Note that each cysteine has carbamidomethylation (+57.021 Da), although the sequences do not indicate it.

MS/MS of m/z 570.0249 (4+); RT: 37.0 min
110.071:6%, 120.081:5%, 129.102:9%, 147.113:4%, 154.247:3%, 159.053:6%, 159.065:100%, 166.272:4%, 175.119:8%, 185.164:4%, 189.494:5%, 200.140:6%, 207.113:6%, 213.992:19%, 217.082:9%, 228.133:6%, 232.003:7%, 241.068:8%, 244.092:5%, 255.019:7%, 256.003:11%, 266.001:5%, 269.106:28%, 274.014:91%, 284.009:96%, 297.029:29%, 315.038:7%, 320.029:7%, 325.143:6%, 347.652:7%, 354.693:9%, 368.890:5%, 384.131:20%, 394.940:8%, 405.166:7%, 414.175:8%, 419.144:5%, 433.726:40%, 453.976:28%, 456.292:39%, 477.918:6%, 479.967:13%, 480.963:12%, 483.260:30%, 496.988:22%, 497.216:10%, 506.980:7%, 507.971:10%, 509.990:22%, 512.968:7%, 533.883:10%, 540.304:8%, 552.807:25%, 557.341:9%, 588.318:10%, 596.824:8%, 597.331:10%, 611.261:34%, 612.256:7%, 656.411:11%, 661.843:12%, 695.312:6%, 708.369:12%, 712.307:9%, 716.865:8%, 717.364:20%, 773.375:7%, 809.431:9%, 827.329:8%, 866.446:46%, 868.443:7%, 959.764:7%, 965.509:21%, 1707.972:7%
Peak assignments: 866.446 is y8, 433.726 is y8 2+, 456.292 is y4, 611.261 is b5, 483.260 is y9 2+, 269.106 is b2, 965.509 is y9, 717.364 is y13-NH3 2+ isotope, 384.131 is b3, 708.369 is y6, 588.318 is y11-NH3 2+, 497.216 is b4, 809.431 is y7, 354.693 is y6 2+, 712.307 is b6, 716.865 is y13-NH3 2+, 596.824 is y11 2+, 175.119 is y1, 414.175 is b7 2+, 827.329 is b7, 405.166 is b7-H2O 2+, 347.652 is b6-H2O 2+, 110.071 is imm(H)
Peptide: MHDLNTDQENLVGTHDAPIR picked at isotope +1
Est. probability: 0.90
Chemical formula: C94H150N30O34S | Calculated monoisotopic mass: 2275.0651 Da | Share of listed intensity explained: 35% | Backbone bonds with an ion: 13 of 19 | Taxon: Homo sapiens | Order not fixed by the main ion series: M1-H2, Q8-E9, N10-L11, H15-D16, A17-I19

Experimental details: The sample material stems from Homo sapiens. Digestion protease: trypsin. Fragmentation mode: HCD.